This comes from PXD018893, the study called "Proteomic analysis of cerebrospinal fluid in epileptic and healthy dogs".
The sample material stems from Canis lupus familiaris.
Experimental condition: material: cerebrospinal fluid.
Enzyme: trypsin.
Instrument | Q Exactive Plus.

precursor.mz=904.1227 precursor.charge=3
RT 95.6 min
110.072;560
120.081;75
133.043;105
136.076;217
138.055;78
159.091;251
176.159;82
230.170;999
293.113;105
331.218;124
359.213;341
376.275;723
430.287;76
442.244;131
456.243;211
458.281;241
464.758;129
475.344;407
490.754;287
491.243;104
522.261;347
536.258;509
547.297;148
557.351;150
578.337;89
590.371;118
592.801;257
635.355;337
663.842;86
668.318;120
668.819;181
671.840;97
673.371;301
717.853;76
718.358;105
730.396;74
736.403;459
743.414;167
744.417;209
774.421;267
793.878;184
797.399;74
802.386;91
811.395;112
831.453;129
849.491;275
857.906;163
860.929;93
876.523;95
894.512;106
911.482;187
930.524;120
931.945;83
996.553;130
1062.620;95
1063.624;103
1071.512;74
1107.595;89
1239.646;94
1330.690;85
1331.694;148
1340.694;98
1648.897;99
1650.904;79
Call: [+229.1629]-LQSDTHC[+57.0215]LWTDQFLTGSDK[+229.1629]
Estimated probability: 98%
Error: -0.4 ppm
Intensity explained: 53%
From protein: Metalloproteinase inhibitor 1 (TIMP1, A0A8C0N3C9)
Observed mass: 2709.346 Da
Order not shown by the fragments: L1-D4, S17-D18
Fragment assignments: H immonium at 110.072, F immonium at 120.081, C(cam) immonium at 133.043, W immonium at 159.091, cleaved tag at 230.170, y(1)+ at 376.275, b(6)++ at 456.243, b(7)++ at 536.258, y(3)+ at 578.337, b(8)++ at 592.801, y(4)+ at 635.355, b(4)+ at 673.371, y(5)+ at 736.403, b(5)+ at 774.421, b(11)++ at 793.878, y(6)+ at 849.491, b(12)++ at 857.906, b(6)+ at 911.482, y(7)+ at 996.553, b(7)+ at 1071.512, y(8)-NH3+ at 1107.595, y(9)+ at 1239.646, y(10)+ at 1340.694